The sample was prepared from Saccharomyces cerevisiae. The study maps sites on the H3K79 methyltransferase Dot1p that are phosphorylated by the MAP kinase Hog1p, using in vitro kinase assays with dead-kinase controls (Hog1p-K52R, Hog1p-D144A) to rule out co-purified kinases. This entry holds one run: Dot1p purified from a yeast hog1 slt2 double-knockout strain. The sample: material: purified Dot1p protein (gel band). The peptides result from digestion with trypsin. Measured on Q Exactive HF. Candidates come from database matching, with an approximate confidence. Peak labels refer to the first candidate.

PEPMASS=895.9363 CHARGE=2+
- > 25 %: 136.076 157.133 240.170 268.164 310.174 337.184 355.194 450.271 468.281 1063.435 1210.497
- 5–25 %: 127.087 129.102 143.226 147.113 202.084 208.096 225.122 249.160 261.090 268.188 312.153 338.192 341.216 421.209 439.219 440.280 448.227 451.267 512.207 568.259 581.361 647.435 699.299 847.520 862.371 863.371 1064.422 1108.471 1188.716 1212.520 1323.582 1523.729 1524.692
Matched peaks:
147.11  y1
310.17  y2
439.22  y3
568.26  y4
699.30  y5
862.37  y6
1063.44  y8
1210.50  y9
1323.58  y10
1523.73  y12
268.16  b2
355.19  b3
468.28  b4
581.36  b5
129.10  y1-H2O
421.21  y3-H2O
337.18  b3-H2O
450.27  b4-H2O
240.17  a2
261.09  int. ME
136.08  imm. Y
Ranking:
1. [Delta:H(2)C(2)]-LQSILFSNYMEEYK: highly likely, 90%
Calculated mass: 1789.8597 Da
Bond coverage: 11 of 13
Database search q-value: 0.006
Stretches of unproven order: L1-Q2, S7-N8